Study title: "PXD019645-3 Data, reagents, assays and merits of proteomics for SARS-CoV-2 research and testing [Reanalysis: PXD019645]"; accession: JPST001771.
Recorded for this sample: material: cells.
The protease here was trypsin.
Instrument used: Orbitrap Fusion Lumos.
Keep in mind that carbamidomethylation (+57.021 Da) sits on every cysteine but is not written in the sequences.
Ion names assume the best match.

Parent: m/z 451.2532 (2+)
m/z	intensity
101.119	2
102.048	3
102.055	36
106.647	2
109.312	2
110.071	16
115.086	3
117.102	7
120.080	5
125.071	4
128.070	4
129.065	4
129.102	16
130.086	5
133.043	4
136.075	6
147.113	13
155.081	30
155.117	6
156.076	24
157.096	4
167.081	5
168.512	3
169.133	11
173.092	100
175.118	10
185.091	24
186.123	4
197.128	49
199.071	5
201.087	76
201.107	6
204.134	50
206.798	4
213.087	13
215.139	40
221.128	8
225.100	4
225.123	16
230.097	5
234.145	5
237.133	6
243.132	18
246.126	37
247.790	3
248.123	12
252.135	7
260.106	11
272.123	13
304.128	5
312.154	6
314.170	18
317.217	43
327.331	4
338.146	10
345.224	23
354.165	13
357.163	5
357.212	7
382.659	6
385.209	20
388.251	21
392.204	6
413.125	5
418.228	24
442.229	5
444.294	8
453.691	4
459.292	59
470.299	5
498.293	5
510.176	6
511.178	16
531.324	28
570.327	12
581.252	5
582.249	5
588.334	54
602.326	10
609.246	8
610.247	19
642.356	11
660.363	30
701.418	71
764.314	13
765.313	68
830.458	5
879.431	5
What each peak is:
immonium E	102.055
y1-H2O	129.102
y1-NH3	130.086
y1	147.113
a2	173.092
y2-H2O	186.123
b2	201.087
y2	204.134
EAA internal	272.123
b3	314.170
y3	317.217
LEAA internal	385.209
y4	388.251
y5	459.292
y6-H2O	570.327
y6	588.334
y7	701.418
y8	830.458
Shortlist:
- AELEAALGK 99%
Mods: none
Molecular formula: C39H68N10O14
Backbone bonds with an ion: 8 of 8
Neutral mass: 900.492 Da